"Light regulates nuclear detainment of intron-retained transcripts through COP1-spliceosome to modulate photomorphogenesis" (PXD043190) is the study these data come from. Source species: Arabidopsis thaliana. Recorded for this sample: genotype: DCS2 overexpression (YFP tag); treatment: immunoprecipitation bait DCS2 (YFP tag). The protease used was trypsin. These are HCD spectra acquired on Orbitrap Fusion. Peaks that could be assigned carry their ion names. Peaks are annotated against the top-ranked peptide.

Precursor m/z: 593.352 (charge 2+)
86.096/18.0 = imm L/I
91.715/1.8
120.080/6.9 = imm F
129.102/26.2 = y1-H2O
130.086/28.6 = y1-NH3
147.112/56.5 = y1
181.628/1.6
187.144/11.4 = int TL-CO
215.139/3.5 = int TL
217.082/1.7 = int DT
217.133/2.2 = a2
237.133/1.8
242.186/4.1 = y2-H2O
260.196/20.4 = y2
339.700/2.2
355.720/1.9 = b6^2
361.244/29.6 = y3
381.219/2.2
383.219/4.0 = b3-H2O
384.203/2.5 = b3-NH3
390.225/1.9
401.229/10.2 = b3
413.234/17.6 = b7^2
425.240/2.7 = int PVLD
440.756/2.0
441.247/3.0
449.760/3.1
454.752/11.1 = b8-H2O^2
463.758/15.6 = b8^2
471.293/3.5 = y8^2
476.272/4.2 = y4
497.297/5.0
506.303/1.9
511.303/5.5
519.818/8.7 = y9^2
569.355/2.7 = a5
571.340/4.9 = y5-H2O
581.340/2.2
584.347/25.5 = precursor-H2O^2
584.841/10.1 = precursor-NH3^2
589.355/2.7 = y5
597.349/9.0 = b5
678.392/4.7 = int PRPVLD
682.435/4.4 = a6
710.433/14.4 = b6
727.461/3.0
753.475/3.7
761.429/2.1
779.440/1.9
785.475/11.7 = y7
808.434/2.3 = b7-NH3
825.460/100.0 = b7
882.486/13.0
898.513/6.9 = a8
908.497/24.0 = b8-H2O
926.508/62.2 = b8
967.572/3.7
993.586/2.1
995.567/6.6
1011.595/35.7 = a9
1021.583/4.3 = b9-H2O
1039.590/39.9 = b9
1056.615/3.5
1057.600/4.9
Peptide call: FPRPVLDTLK [very high, 99%]
Modifications: none
Chemical formula: C56H92N14O14
Theoretical neutral mass: 1184.6917 Da
Explained intensity: 89%
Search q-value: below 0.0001
Source protein: DEAD-box ATP-dependent RNA helicase 35 (RH35, Q9LU46)
Species: Arabidopsis thaliana
Precursor neutral mass: 1184.689 Da
Order not shown by the fragments: P4-V5